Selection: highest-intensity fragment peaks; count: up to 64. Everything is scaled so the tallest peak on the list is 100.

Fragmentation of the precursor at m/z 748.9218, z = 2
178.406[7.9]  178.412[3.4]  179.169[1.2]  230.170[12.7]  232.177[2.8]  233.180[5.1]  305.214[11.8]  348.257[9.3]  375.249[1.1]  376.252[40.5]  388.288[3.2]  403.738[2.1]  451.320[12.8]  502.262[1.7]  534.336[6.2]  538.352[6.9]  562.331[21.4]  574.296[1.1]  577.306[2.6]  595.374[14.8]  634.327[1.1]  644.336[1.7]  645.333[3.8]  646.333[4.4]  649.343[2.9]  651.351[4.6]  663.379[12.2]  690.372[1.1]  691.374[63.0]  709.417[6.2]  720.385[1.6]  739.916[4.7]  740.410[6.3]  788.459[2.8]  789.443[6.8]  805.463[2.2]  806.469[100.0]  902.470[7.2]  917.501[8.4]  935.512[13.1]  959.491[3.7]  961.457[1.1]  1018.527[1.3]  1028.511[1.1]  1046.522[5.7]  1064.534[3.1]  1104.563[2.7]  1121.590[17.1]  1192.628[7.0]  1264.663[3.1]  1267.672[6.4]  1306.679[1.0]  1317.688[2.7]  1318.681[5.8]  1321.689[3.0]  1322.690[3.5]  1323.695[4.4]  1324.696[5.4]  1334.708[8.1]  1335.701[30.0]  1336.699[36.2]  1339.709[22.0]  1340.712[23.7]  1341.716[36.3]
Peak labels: y1+ +K(tmtpro) = 451.32 | y2+ +S = 538.35 | y3+ +G = 595.37 | y4+ +N = 709.42 | y5+ +P = 806.47 | y5++ = 403.74 | y6+ +E = 935.51 | y7+ +W = 1121.59 | b1+ +(tmtpro)-A = 376.25 | b2+ +W = 562.33 | b3+ +E = 691.37 | b5+ +PN = 902.47 | b6+ +G = 959.49 | b7+ +S = 1046.52 | y5-H2O+ = 788.46 | y5-NH3+ = 789.44 | y6-H2O+ = 917.50 | y7-NH3+ = 1104.56 | b7-H2O+ = 1028.51 | a1+ = 348.26 | a2+ = 534.34 | a3+ = 663.38 | a7+ = 1018.53 | prec-H2O++ = 739.92 | prec-NH3++ = 740.41 | whole tag = 305.21
Interpretation: (tmtpro)-AWEPNGSK(tmtpro)
Match confidence: 0.99
Modifications: a TMTpro tag on the N-terminus and a TMTpro tag on K8
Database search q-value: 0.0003
Organism: Homo sapiens
Peptide ends: one end was not made by the enzyme
Residues the ladder does not order: none

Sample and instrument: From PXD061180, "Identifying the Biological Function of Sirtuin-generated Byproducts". The sample analysed here came from Homo sapiens. Proteins were digested with trypsin. Mass spectrometer: Orbitrap Fusion Lumos. Fragmentation method: HCD.